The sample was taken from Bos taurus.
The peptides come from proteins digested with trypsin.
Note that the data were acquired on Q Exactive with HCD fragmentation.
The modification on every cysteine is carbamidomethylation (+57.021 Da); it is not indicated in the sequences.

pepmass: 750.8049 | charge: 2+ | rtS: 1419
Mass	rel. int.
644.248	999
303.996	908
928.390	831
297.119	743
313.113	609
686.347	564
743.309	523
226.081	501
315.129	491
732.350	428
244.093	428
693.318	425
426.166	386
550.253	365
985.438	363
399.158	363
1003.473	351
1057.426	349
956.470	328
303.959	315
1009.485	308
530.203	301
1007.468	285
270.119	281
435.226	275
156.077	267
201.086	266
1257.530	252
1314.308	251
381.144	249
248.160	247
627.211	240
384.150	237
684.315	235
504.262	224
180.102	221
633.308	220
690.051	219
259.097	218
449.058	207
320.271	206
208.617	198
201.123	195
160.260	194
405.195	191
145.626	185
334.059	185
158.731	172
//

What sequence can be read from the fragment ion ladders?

The precursor ion at m/z 750.8049 carries charge 2+, so its neutral mass is 1499.595 Da.

With water plus a proton (19.018) as the starting point, the y ladder from the C-terminus reads:
y1 156.077: +137.059 = H
y2 270.119: +114.042 = N
y3 399.158: +129.039 = E
y4 530.203: +131.045 = M
y5 644.248: +114.045 = N
y6 743.309: +99.061 = V
y8 928.390: +185.081 = a gap, perhaps A + N, or G + Q
y9 1057.426: +129.036 = E
Remaining mass between the last y ion and MH+: 443.18 = a gap of unknown composition

In the b series, reading runs from the N-terminus and begins at a proton (1.007):
b2 244.093: +243.086 = a gap, perhaps D + Q, or E + N, or G + W
b3 315.129: +71.036 = A

From b 315.129, y 1057.426 and the neutral mass: 129.05 = E

What the steps support is [243.086 Da]AEE[185.081 Da]VNMENH; they leave the rest open.

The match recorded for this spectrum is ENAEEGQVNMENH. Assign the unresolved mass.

- EN: calculated 243.086, observed 243.086
- GQ: calculated 185.080, observed 185.081
Peptide mass: 1499.595 Da (calculated).

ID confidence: very high, 99%
Ions assigned: 156.077 y1 | 270.119 y2 | 399.158 y3 | 530.203 y4 | 644.248 y5 | 743.309 y6 | 928.390 y8 | 1057.426 y9 | 1257.530 y11 | 244.093 b2 | 315.129 b3 | 627.211 y5-NH3 | 226.081 b2-H2O | 297.119 b3-H2O | 426.166 b4-H2O | 201.086 int AE